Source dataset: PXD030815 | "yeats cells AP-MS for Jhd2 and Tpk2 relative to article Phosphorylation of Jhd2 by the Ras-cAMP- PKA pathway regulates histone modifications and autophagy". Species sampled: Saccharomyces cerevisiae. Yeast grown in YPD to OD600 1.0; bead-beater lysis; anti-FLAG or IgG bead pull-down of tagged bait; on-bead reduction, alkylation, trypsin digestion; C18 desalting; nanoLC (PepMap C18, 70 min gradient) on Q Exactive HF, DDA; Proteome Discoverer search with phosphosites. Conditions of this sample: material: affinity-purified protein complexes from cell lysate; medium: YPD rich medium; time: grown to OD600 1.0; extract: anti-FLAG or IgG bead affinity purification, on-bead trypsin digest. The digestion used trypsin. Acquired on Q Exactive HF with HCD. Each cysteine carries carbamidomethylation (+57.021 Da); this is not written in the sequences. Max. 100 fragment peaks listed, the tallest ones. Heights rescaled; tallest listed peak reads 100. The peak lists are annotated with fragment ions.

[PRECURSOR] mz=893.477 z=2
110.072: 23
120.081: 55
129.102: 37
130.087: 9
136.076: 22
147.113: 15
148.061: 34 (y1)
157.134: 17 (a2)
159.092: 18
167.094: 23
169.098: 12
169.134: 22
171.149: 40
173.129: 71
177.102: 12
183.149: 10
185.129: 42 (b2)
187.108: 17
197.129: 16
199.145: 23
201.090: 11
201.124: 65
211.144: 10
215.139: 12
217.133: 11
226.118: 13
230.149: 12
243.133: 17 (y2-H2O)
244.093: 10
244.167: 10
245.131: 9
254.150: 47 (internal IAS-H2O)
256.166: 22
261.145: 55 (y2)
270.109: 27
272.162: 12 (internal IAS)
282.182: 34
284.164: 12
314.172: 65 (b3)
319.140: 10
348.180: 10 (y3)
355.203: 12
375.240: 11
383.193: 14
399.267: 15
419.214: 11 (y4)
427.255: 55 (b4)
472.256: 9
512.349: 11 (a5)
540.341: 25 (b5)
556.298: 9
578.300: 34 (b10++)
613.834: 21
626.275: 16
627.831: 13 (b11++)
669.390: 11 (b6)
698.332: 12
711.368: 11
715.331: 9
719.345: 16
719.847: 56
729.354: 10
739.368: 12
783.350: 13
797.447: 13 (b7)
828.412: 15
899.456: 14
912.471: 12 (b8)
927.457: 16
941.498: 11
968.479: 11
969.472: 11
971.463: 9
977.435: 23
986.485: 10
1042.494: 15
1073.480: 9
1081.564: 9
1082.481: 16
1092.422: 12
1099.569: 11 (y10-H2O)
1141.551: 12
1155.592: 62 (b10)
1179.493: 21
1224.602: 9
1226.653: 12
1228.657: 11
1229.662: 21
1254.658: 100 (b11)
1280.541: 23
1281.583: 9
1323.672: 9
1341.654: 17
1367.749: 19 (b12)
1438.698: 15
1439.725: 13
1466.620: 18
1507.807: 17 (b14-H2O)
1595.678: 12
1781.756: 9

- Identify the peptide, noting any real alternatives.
  1) LAELIEQDKDVIASIE, probability 99%

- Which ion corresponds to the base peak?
  It is b11 at m/z 1254.658: the first 11 residues (LAELIEQDKDV), charge 1+.

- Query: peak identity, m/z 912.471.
  m/z 912.471 represents b8, namely the first 8 residues (LAELIEQD), charge 1+.

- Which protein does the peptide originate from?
  Potassium-activated aldehyde dehydrogenase, mitochondrial (ALD4, P46367), residues 115 to 130.